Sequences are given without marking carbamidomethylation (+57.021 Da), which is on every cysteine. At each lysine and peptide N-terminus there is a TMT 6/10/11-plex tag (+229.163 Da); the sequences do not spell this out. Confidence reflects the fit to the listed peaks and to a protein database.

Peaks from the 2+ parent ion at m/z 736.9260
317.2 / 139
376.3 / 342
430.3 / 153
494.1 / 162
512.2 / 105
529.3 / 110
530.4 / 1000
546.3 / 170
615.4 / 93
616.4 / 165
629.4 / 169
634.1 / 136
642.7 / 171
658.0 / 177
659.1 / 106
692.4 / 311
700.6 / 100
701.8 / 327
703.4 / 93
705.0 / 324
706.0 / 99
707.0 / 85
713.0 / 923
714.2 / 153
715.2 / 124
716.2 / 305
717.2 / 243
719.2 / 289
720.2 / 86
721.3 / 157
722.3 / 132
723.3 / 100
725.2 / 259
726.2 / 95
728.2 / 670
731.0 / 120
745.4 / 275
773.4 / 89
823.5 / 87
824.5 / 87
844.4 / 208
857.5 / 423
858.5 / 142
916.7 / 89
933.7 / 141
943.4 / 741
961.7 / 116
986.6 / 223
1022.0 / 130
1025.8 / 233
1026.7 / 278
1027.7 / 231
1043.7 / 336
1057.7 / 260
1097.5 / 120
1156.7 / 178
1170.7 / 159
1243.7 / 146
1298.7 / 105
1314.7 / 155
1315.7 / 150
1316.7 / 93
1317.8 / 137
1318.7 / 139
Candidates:
1) SLWELQALQR (firm)
Modified residues: only the fixed ones
Calculated monoisotopic mass: 1471.8350 Da
Mass error: +1.7 ppm
Explained intensity: 23%
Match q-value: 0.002
Source protein: Nucleolar complex protein 4 homolog (NOC4L, Q9BVI4)
Observed mass: 1471.837 Da
Termini: one end was not made by the enzyme
Residues the ladder does not order: none
Assigned peaks: b1+ 317.2; b2+ 430.3; y5+ 615.4; b3+ 616.4; precursor-H2O++ 728.2; b4+ 745.4; y7+ 857.5; b6+ 986.6; y8+ 1043.7; b7+ 1057.7; y9+ 1156.7; b8+ 1170.7; b9+ 1298.7

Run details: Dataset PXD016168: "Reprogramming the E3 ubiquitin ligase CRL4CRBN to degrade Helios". The origin of the sample is Homo sapiens. Conditions of this sample: run type: fraction series; strain: Jurkat; material: cells; health: T-cell acute lymphoblastic leukemia cell line; time: 4 hours; tmt channels: vehicle (DMSO) x3, ALV1 1 µM, ALV2 1 µM; fraction: 8. Digestion enzyme: trypsin. Instrument: Orbitrap Fusion Lumos (fragmentation by CID). MS2 resolution: low (0.5 m/z tolerance).